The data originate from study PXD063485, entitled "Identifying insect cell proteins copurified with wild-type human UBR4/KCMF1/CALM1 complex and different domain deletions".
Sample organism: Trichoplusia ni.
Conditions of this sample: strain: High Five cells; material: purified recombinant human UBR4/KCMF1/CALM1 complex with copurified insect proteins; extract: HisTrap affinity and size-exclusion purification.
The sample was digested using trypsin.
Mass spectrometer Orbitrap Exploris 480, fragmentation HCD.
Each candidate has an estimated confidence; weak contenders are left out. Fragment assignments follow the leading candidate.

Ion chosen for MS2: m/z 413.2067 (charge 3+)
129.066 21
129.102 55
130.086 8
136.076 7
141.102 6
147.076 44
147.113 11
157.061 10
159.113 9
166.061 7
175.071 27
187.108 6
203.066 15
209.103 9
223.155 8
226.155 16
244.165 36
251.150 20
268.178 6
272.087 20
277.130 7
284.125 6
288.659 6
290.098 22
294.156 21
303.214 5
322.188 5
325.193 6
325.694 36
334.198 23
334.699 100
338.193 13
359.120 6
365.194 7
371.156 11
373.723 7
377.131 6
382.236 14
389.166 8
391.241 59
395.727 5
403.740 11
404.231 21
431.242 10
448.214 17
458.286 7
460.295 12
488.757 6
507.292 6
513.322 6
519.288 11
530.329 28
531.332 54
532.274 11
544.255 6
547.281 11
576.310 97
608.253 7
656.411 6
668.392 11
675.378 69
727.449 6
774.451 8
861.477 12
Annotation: y1 +K (147.113), y2 +R (303.214), y4 +SE (519.288), y5 +G (576.310), y5^2 (288.659), y6 +V (675.378), y6^2 (338.193), y7 +V (774.451), y8 +S (861.477), y8^2 (431.242), y9^2 +D (488.757), y10^2 +S (532.274), b2 +SS (175.071), b4 +SD (377.131), y1-H2O (129.102), y1-NH3 (130.086), b2-H2O (157.061), b4-H2O (359.120), a2 (147.076), int(SSD-H2O) (272.087), int(SSD) (290.098), int(SDSV) (389.166)
Shortlist:
- SSSDSVVGSERK | 99%
PTMs: none | Bonds covered: 9 of 11 | Organism: Trichoplusia ni | Stretches of unproven order: S9-E10